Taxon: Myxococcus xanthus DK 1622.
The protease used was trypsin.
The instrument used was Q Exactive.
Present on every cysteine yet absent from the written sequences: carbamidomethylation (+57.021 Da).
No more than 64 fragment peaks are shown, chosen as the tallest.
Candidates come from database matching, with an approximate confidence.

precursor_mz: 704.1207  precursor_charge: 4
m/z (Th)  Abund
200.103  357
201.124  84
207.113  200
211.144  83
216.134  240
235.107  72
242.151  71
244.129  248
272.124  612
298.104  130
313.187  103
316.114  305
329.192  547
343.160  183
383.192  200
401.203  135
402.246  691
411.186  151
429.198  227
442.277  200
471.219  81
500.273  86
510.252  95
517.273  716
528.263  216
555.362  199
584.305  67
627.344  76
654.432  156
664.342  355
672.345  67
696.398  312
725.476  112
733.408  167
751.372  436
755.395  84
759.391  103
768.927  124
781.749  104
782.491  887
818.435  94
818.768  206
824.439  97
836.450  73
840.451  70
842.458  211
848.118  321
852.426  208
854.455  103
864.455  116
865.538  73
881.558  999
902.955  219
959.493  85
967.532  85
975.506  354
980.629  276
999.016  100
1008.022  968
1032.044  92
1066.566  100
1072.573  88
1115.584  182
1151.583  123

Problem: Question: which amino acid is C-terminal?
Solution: Arginine (R).

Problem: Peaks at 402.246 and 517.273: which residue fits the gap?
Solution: A difference of 115.027 is observed; it matches aspartate (D), residue mass 115.027.

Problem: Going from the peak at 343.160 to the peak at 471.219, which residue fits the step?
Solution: Gap 128.059: glutamine (Q), residue mass 128.059.

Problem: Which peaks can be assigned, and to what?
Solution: {"y4+": 402.25, "y5+": 517.27, "y6+": 664.34, "y7+": 751.37, "y8+": 864.46, "y14++": 759.39, "y15++": 852.43, "y16++": 902.96, "y17++": 959.49, "y18++": 1008.02, "y18+++": 672.35, "y20++": 1115.58, "y21+++": 781.75, "y22+++": 824.44, "y23+++": 848.12, "b3+": 272.12, "b4+": 343.16, "b5+": 471.22, "b6+": 584.31, "b18++": 975.51, "b19++": 1032.04, "y18-H2O++": 999.02, "b20-H2O++": 1066.57, "a3+": 244.13, "int. AQ": 200.10, "int. LS": 201.12, "int. SF-CO": 207.11, "int. PL": 211.14, "int. SK": 216.13, "int. SF": 235.11, "int. QL": 242.15, "int. AQL": 313.19, "int. AELS": 401.20}

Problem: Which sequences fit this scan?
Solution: DGVAQLSKPLTWARPEAELSFDGGIR (prob. 99%)
Probably mixed in: EADLVVGAVLIPGR, charge 2, m/z 704.91; its peaks: b3+ 316.11, y3+ 329.19, b4+ 429.20, y4+ 442.28, b5+ 528.26, y5+ 555.36, y6+ 654.43, b8+ 755.40, y8+ 782.49, y9+ 881.56, y10+ 980.63